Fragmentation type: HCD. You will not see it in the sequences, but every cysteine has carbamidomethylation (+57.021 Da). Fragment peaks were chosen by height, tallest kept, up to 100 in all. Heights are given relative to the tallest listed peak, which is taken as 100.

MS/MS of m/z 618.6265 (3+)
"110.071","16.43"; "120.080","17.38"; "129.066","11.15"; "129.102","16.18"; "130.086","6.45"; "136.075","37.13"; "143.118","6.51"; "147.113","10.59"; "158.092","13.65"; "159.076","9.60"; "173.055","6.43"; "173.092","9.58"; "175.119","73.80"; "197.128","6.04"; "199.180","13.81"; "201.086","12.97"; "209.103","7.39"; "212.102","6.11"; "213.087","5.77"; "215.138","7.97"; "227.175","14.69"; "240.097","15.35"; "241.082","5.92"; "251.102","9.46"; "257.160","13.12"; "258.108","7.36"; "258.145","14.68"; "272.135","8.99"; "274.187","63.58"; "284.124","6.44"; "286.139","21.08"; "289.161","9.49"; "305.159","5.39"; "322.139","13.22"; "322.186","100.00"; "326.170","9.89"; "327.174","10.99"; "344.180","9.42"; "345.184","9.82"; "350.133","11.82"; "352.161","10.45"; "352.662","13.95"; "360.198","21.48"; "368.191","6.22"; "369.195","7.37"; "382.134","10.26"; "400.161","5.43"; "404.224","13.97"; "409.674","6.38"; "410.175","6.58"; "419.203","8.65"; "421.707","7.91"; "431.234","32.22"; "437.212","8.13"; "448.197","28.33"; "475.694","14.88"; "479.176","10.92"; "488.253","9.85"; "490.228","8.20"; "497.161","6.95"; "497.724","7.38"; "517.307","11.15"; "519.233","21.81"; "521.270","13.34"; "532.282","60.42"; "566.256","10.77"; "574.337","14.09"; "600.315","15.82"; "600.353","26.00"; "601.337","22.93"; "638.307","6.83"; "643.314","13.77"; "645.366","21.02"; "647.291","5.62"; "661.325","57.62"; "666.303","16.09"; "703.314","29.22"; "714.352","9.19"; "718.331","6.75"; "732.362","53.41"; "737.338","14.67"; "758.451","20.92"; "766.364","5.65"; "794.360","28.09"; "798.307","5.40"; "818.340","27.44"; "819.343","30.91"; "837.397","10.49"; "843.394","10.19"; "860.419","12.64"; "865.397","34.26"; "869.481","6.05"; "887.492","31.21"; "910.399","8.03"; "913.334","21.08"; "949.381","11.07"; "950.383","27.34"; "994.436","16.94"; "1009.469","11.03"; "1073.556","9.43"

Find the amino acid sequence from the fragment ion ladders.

The precursor at m/z 618.6265, charge 3+, has a neutral mass of 1852.858 Da.

Series: y; read from: C-terminus; start: water plus a proton (19.018):
y1 175.119: +156.101 = R
y2 289.161: +114.042 = N
y3 360.198: +71.037 = A
y4 431.234: +71.036 = A
y5 532.282: +101.048 = T
y6 661.325: +129.043 = E
y7 732.362: +71.037 = A
y8 860.419: +128.057 = Q
From: last y ion; to: whole peptide (MH+); difference: 993.45 = a gap, not read here

b-ion ladder, read starting at the N-terminus, from a single proton (1.007):
b? 448.197: +447.190 = a gap, not read here
b? 519.233: +71.036 = A
b? 666.303: +147.070 = F
b? 737.338: +71.035 = A
b? 794.360: +57.022 = G
b? 865.397: +71.037 = A
b? 994.436: +129.039 = E

These steps get as far as (447.190 Da)AFAGAEQAETAANR, leaving the gaps open.

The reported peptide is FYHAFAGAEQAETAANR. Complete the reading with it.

447.190 Da is FYH, whose residues add up to 447.191.
Total: 1852.849 Da calculated, 1852.858 Da from the precursor.

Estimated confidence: firm, 99%
Peak identities:
imm. H 110.07
imm. F 120.08
imm. Y 136.08
y1-NH3 158.09
y1 175.12
internal GAE-H2O 240.10
internal GAE 258.11
y2-NH3 272.14
y2 289.16
y3 360.20
y8-H2O(2+) 421.71
y4 431.23
b3 448.20
b9(2+) 497.72
b4 519.23
y5 532.28
a5 638.31
y6-H2O 643.31
y6 661.33
b5 666.30
b13-H2O(2+) 703.31
y7-H2O 714.35
y7 732.36
b6 737.34
a7 766.36
b7 794.36
a8 837.40
y8-NH3 843.39
y8 860.42
b8 865.40
b9 994.44